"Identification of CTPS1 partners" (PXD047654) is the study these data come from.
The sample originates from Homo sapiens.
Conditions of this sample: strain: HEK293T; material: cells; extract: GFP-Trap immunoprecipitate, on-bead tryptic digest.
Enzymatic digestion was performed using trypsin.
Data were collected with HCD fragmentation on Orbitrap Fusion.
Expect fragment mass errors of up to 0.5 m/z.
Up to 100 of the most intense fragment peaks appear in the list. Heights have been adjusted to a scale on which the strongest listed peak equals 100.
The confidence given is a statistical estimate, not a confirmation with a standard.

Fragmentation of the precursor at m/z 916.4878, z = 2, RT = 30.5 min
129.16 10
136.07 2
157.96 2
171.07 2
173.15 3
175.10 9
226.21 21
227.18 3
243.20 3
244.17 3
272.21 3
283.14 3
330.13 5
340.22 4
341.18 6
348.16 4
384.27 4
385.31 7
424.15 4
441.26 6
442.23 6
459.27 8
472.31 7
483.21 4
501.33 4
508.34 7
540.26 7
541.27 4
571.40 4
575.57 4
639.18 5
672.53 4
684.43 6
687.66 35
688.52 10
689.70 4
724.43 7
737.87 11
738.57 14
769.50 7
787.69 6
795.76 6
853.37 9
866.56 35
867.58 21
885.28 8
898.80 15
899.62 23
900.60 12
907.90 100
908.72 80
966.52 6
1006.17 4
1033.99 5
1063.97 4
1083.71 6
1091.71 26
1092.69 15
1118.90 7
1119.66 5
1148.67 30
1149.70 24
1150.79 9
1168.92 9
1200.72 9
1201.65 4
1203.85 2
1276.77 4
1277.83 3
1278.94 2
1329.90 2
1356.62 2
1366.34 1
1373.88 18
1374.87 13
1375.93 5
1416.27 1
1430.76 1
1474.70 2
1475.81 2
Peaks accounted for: 175.10 (y1) | 226.21 (b2-NH3) | 243.20 (b2) | 330.13 (a3) | 340.22 (b3-H2O) | 341.18 (b3-NH3) | 385.31 (y3) | 441.26 (b4-H2O) | 442.23 (b4-NH3) | 459.27 (b4) | 472.31 (y4) | 571.40 (y5) | 672.53 (y6) | 684.43 (b6) | 687.66 (y13++) | 737.87 (y14++) | 769.50 (y7) | 866.56 (y8) | 867.58 (y8 isotope) | 907.90 (precursor-H2O++) | 966.52 (b9) | 1091.71 (y10) | 1092.69 (y10 isotope) | 1148.67 (y11) | 1149.70 (y11 isotope) | 1276.77 (y12) | 1277.83 (y12 isotope) | 1373.88 (y13) | 1374.87 (y13 isotope) | 1430.76 (b14-NH3)
Call: QNDTPKGPQPPTVSPIR
ID confidence: secure, 99%
Elemental formula: C79H130N24O26
Monoisotopic mass: 1830.9588 Da
Backbone bonds with an ion: 13 of 16
From protein: 28S rRNA (cytosine(4447)-C(5))-methyltransferase (NOP2, P46087)
Neutral mass: 1830.961 Da